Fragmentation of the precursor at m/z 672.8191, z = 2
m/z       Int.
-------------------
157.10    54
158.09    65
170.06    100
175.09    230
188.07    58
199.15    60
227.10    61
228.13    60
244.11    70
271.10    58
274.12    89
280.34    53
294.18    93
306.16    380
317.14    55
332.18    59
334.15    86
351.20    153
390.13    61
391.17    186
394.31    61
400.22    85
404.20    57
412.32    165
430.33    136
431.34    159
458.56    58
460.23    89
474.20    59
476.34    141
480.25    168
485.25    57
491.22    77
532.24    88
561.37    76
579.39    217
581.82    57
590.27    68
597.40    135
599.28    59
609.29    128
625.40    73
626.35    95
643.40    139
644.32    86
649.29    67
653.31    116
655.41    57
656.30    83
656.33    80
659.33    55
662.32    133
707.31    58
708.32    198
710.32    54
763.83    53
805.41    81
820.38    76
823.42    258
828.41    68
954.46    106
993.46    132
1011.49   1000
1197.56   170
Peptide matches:
  FWGMTLEEGFK 0.99
PTMs: none
Elemental formula: C64H89N13O17S
Monoisotopic mass: 1343.6220 Da
Bonds covered: 8 of 10
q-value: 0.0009
Protein match: Tubulointerstitial nephritis antigen-like (Tinag, Q9WUR0)
Organism: Mus musculus
Neutral mass: 1343.624 Da
Specificity: one end was not made by the enzyme
Residues whose order the peaks leave open: T5-L6, F10-K11
Matched peaks: internal WG at 244.11; y2 at 294.18; a2 at 306.16; b2 at 334.15; y3 at 351.20; b3 at 391.17; y4 at 480.25; y10-H2O++ at 590.27; y10++ at 599.28; y5 at 609.29; y7-H2O at 805.41; y7 at 823.42; y8 at 954.46; y9-H2O at 993.46; y9 at 1011.49; y10 at 1197.56

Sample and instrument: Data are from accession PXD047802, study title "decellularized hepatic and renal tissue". Species sampled: Mus musculus. Decellularized scaffolds extracted with 4% CHAPS buffer, urea, on-filter (FASP) trypsin digestion, ZipTip C18 desalting; nanoHPLC 90 min 2–44% acetonitrile gradient on Impact II ESI-QTOF, label-free quantification. The digestion used trypsin. Note that the instrument was impact II.